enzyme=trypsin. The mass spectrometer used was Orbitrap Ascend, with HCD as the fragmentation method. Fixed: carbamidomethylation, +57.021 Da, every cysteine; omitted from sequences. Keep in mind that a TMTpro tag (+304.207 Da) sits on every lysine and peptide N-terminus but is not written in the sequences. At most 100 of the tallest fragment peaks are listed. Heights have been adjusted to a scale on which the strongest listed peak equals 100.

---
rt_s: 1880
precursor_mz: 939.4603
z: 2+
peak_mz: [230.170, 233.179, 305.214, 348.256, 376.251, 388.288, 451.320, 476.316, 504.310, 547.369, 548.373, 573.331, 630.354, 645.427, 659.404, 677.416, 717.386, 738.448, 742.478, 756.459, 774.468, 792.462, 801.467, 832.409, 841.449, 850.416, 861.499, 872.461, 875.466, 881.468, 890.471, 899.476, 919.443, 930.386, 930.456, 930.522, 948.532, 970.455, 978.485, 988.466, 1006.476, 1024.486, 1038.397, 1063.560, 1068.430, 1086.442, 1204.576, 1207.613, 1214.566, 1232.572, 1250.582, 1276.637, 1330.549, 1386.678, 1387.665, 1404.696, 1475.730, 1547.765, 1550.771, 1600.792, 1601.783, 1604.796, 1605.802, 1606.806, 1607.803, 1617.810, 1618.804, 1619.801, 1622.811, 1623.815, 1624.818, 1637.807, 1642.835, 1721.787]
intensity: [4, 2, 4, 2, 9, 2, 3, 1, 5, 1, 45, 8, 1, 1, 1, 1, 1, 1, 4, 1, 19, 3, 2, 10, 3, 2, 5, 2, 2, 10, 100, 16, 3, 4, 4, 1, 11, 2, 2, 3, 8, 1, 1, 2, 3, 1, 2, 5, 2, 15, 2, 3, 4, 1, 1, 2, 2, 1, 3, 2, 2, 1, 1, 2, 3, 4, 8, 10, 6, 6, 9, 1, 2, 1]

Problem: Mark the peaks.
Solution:
m/z 451.320: y1 +K
m/z 548.373: y2 +P
m/z 677.416: y3 +E
m/z 774.468: y4 +P
m/z 861.499: y5 +S
m/z 948.532: y6 +S
m/z 1063.560: y7 +D
m/z 1207.613: y9 +GS
m/z 376.251: b1 +A
m/z 504.310: b2 +Q
m/z 930.386: b6
m/z 1330.549: b10
m/z 659.404: y3-H2O
m/z 756.459: y4-H2O
m/z 930.522: y6-H2O
m/z 1276.637: y10-H3PO4
m/z 1404.696: y11-H3PO4
m/z 573.331: b3-H3PO4
m/z 630.354: b4-H3PO4
m/z 717.386: b5-H3PO4
m/z 832.409: b6-H3PO4
m/z 919.443: b7-H3PO4
m/z 1006.476: b8-H3PO4
m/z 1086.442: b8-H2O
m/z 1232.572: b10-H3PO4
m/z 348.256: a1
m/z 476.316: a2
m/z 890.471: precursor-H3PO4++
m/z 930.456: precursor-H2O++
m/z 305.214: tag ion

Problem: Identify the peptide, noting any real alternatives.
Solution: AQS[Phospho]GSDSSPEPK
Confidence: 99%
Other possibilities: none in contention

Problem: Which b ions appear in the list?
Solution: b1, b2, b6 and b10.